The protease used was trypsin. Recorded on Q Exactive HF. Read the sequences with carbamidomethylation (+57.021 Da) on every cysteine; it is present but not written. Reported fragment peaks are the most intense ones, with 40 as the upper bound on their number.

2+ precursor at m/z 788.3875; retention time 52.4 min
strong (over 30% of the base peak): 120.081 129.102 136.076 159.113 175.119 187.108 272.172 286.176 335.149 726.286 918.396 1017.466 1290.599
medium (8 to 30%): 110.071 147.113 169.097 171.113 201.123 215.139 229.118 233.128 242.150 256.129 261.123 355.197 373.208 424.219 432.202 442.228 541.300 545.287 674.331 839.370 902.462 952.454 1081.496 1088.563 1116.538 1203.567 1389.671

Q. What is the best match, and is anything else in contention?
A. SVVSSVVQ[Deamidated]DELCPR, probability 98%

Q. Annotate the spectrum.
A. a2 = 159.113 | b2-H2O = 169.097 | y1 = 175.119 | b2 = 187.108 | internal VQ[Deamidated]-CO = 201.123 | internal VQ[Deamidated] = 229.118 | y2 = 272.172 | b3 = 286.176 | b4-H2O = 355.197 | b4 = 373.208 | y3 = 432.202 | b5-H2O = 442.228 | b6-H2O = 541.300 | y4 = 545.287 | y5 = 674.331 | y7 = 918.396 | y8 = 1017.466 | y9 = 1116.538 | y10 = 1203.567 | y11 = 1290.599 | y12 = 1389.671

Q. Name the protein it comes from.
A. Lipid-binding serum glycoprotein N-terminal domain-containing protein (LOC102170799, A0A452FIU2), residues 200 to 213.